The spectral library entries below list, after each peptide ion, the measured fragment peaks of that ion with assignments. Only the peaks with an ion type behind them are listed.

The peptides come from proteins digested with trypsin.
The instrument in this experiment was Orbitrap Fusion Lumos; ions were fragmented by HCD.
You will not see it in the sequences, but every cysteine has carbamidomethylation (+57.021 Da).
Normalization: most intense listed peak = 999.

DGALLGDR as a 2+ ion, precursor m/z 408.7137
- 701.394 <220> y7+
- 644.372 <289> y6+
- 573.336 <888> y5+
- 460.251 <961> y4+
- 290.145 <134> y2+
- 244.093 <692> b3+
- 216.098 <260> a3+
- 175.119 <882> y1+
- 173.055 <999> b2+
- 158.092 <176> y1-NH3+
- 145.061 <523> a2+
Confidence: confident

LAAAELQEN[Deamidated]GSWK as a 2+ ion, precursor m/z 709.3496
- 1304.600 <217> y12+
- 1233.575 <552> y11+
- 1162.534 <436> y10+
- 1091.507 <999> y9+
- 1073.489 <289> y9-H2O+
- 962.455 <984> y8+
- 849.361 <837> y7+
- 832.350 <400> y7-NH3+
- 831.368 <213> y7-H2O+
- 721.313 <588> y6+
- 703.300 <182> y6-H2O+
- 592.271 <411> y5+
- 546.250 <238> y9++
- 477.247 <297> y4+
- 456.246 <261> b5+
- 438.234 <203> b5-H2O+
- 385.206 <169> AAEL internal
- 327.203 <191> b4+
- 272.122 <289> AAE internal
- 256.165 <802> b3+
- 185.128 <943> b2+
- 157.133 <363> a2+
- 147.112 <426> y1+
- 130.086 <176> y1-NH3+
- 129.102 <553> y1-H2O+
Confidence: confident

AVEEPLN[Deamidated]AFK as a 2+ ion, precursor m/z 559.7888
- 948.464 <809> y8+
- 930.455 <177> y8-H2O+
- 819.422 <238> y7+
- 801.412 <114> y7-H2O+
- 690.380 <909> y6+
- 593.329 <42> y5+
- 544.275 <42> PLN[Deamidated]AF internal
- 508.238 <20> b5-H2O+
- 480.245 <120> y4+
- 465.730 <23> y8-H2O++
- 463.218 <16> y4-NH3+
- 429.198 <29> b4+
- 401.203 <22> a4+
- 397.207 <78> PLN[Deamidated]A internal
- 365.218 <129> y3+
- 358.160 <20> VEE internal
- 345.694 <295> y6++
- 326.170 <109> PLN[Deamidated] internal
- 300.155 <116> b3+
- 294.181 <59> y2+
- 259.092 <112> EE internal
- 241.081 <88> EE-H2O internal
- 231.097 <65> EE-CO internal
- 229.118 <63> VE internal
- 227.102 <21> EP internal
- 201.123 <43> VE-CO internal
- 171.112 <338> b2+
- 147.112 <63> y1+
- 143.118 <999> a2+
- 130.086 <19> y1-NH3+
- 129.102 <39> y1-H2O+
- 120.081 <42> immonium F
Confidence: confident